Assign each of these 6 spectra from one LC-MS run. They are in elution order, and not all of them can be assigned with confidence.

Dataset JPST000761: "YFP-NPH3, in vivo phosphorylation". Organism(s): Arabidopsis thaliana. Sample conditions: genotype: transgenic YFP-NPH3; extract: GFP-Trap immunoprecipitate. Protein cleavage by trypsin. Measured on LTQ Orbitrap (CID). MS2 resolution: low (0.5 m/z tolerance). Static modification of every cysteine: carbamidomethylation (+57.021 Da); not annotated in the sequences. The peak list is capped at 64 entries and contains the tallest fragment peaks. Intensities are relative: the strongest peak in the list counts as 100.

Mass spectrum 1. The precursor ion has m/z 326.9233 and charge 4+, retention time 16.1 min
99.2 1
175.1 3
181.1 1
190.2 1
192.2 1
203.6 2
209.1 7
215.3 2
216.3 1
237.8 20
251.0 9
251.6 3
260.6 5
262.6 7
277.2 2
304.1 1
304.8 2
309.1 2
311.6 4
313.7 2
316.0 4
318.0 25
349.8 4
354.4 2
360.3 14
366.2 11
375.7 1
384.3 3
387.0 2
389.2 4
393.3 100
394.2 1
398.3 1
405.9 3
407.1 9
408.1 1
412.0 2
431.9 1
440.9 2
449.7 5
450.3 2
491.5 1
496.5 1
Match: AHPTLSEHERK (0.95)
Molecular formula: C55H89N19O18
Neutral mass: 1303.664 Da
Interpreted peaks: y5^2 (349.8) | y6^2 +S (393.3) | y7^2 +L (449.7) | y9^3 +PT (366.2) | b2 +AH (209.1) | b4 +PT (407.1) | b5^2 +L (260.6) | b4-18 (389.2) | b4 13C (408.1)

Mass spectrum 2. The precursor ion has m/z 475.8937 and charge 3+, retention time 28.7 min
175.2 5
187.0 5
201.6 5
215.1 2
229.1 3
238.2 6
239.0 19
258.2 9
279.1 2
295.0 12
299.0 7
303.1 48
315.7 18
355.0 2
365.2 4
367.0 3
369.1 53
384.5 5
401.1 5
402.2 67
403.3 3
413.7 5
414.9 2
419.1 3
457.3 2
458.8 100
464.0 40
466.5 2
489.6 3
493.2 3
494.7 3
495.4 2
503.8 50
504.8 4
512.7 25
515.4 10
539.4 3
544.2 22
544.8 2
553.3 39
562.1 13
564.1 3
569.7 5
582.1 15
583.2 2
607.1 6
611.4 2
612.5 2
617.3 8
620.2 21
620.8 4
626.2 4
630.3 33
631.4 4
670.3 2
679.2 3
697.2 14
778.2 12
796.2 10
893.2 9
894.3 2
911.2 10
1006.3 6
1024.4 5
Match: GETMYDVDLVQR (0.99)
Molecular formula: C60H96N16O22S
Neutral mass: 1424.659 Da
Interpreted peaks: y2 +QR (303.1) | y3 +V (402.2) | y3^2 (201.6) | y4 +L (515.4) | y4^2 (258.2) | y5 +D (630.3) | y5^2 (315.7) | y6^2 +V (365.2) | y9^2 +MYD (569.7) | y10^2 +T (620.2) | b2 +GE (187.0) | b4 +TM (419.1) | b5 +Y (582.1) | b6 +D (697.2) | b7 +V (796.2) | b8 +D (911.2) | b9 +L (1024.4) | b9^2 (512.7) | b10^2 +V (562.1) | b4-18 (401.1) | b6-18 (679.2) | b7-18 (778.2) | b8-18 (893.2) | b9-18 (1006.3) | b9-18^2 (503.8) | b10-18^2 (553.3) | y3 13C (403.3) | b5 13C (583.2) | y5 13C (631.4) | b8-18 13C (894.3)

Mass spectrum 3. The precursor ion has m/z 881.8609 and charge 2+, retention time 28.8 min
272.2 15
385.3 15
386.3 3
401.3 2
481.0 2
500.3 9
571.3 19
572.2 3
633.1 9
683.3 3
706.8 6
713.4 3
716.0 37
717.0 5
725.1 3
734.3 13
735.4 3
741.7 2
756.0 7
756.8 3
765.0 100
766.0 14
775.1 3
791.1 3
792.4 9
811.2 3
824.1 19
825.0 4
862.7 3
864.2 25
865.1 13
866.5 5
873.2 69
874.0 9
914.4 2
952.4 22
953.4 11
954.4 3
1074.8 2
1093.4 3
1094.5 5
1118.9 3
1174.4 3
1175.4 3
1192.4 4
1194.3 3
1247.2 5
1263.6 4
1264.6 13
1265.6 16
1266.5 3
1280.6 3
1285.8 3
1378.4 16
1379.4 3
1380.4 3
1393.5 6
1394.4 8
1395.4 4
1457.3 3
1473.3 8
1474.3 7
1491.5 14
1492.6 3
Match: M(ox)SPS(ph)PSQSMYADIPR (0.65); alternatively M(ox)S(ph)PSPSQSMYADIPR (0.35)
The peaks do not settle the modification site.
Neutral mass: 1761.707 Da
Interpreted peaks, assuming the first: y2 +PR (272.2) | y3 +I (385.3) | y4 +D (500.3) | y5 +A (571.3) | y6 +Y (734.3) | y8 +SM (952.4) | y11 +PSQ (1264.6) | y11^2 (633.1) | y13^2 +PS(ph) (765.0) | b7 (811.2) | b10 +SMY (1192.4) | b12 +AD (1378.4) | b13 +I (1491.5) | y13-98^2 (716.0) | b4-18 (481.0) | b7-98 (713.4) | b10-98 (1094.5) | b10-18 (1174.4) | b12-98 (1280.6) | b13-98 (1393.5) | prec-18^2 (873.2) | y3 13C (386.3) | y5 13C (572.2) | y6 13C (735.4) | y8 13C (953.4) | b12 13C (1379.4) | b13 13C (1492.6)

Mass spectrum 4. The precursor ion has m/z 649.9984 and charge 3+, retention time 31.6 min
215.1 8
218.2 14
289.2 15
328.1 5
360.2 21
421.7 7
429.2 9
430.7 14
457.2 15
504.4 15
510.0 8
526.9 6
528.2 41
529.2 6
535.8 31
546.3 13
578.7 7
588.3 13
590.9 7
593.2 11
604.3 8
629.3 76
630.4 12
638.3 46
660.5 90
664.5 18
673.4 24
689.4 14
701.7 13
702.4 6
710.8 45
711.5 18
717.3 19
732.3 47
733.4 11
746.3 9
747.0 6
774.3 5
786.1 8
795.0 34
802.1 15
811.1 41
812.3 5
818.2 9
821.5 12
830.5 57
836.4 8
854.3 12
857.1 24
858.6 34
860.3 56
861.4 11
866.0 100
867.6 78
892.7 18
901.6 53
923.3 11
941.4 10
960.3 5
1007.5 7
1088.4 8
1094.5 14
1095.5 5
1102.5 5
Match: TLIEATPQSFQEGWAAAK (0.99)
Molecular formula: C88H134N22O28
Protein's organism: Arabidopsis thaliana
Neutral mass: 1946.973 Da
Interpreted peaks: y2 +AK (218.2) | y3 +A (289.2) | y4 +A (360.2) | y5 +W (546.3) | y7 +EG (732.3) | y8 +Q (860.3) | y8^2 (430.7) | y9 +F (1007.5) | y9^2 (504.4) | y10 +S (1094.5) | y12^2 +PQ (660.5) | y13^2 +T (710.8) | y14^2 +A (746.3) | y15^2 +E (811.1) | y16^2 +I (867.6) | b2 +TL (215.1) | b3 +I (328.1) | b4 +E (457.2) | b5 +A (528.2) | b6 +T (629.3) | b8 +PQ (854.3) | b9 +S (941.4) | b10 +F (1088.4) | b12^2 +QE (673.4) | b14^2 +GW (795.0) | b15^2 +A (830.5) | b16^2 +A (866.0) | b17^2 +A (901.6) | b8-18 (836.4) | b10-18^2 (535.8) | b12-18^2 (664.5) | b15-18^2 (821.5) | a4 (429.2) | b13^2 or y13-18^2 (701.7) | b6 13C (630.4) | y7 13C (733.4) | y8 13C (861.4) | y10 13C (1095.5)

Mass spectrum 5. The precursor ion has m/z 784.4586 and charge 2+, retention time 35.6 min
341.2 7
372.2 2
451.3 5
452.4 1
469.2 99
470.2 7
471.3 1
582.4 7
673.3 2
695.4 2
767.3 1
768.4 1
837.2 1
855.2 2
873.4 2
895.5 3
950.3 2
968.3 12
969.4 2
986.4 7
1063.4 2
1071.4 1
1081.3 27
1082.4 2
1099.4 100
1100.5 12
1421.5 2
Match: MIVESLISIIPPQK (0.90)
Molecular formula: C72H126N16O20S
Neutral mass: 1566.903 Da
Interpreted peaks: y3 +PQK (372.2) | y4 +P (469.2) | y5 +I (582.4) | y6 +I (695.4) | y8 +IS (895.5) | b6 (673.3) | b8 +IS (873.4) | b9 +I (986.4) | y4-18 (451.3) | b7-18 (768.4) | y4-18 13C (452.4) | y4 13C (470.2)

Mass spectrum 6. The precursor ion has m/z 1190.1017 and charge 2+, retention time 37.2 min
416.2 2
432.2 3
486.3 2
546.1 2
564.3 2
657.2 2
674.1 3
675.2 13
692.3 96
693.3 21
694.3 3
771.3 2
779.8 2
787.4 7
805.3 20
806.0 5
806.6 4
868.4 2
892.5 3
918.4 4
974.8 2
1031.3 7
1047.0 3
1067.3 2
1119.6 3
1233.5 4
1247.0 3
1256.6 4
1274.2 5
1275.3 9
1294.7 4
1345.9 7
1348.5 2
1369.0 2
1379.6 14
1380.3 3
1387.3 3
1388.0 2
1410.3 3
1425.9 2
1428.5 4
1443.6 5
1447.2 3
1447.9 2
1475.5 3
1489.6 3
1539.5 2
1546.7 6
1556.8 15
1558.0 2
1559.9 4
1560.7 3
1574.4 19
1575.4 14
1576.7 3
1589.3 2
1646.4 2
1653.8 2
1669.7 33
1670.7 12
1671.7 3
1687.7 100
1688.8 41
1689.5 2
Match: VGMQFEQATLQDLLIPGYNNK (0.99)
Molecular formula: C106H167N27O33S
Neutral mass: 2378.189 Da
Interpreted peaks: y7 (805.3) | y8 +L (918.4) | y14 (1559.9) | b11 (1233.5) | b12 +D (1348.5) | b14 +LL (1574.4) | y7-18 (787.4) | y11-18 (1256.6) | b5-17 (546.1) | b13-18 (1443.6) | b14-18 (1556.8) | b15-18 (1669.7) | a14 (1546.7) | b6-17 or y6-17 (675.2) | y6 or b6 (692.3) | y15 or b15 (1687.7) | b14 13C (1575.4) | b15-18 13C (1670.7)